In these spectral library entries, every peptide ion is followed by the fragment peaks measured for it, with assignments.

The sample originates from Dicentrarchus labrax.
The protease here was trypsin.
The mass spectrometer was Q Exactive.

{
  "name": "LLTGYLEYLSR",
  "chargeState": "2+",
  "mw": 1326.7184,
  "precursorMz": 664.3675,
  "peaks": [[101.071,14],[104.053,24],[110.072,25],[120.081,60],[129.102,36],[130.086,16],[136.076,75,"immonium Y"],[147.113,15],[157.134,12],[159.091,14],[169.134,100],[172.115,26],[173.129,10],[175.119,38,"y1+"],[183.149,16],[185.128,8],[185.165,33],[187.108,10],[187.144,13],[197.128,89],[199.108,8],[199.181,100,"a2+"],[201.123,14],[211.144,13],[212.103,9],[212.139,9],[213.159,14],[215.139,14],[217.137,58],[227.102,24],[227.175,49,"b2+"],[244.129,10],[245.131,18],[255.145,8],[274.187,64],[304.161,12],[310.212,28,"b3-H2O+"],[322.139,20,"int(TGY)"],[352.198,9],[381.249,23],[433.203,14],[440.262,16],[537.315,66],[538.293,29,"y4+"],[542.300,14],[647.333,9],[650.325,14],[667.342,44,"y5+"],[680.283,19],[703.351,44],[746.405,8],[774.388,58],[780.424,63,"y6+"],[810.408,8],[876.404,33],[887.473,92],[904.478,12],[943.485,18,"y7+"],[986.536,18],[1000.511,28,"y8+"],[1009.219,8],[1083.597,46],[1101.558,86,"y9+"],[1182.170,8]]
}
Conf.: near certain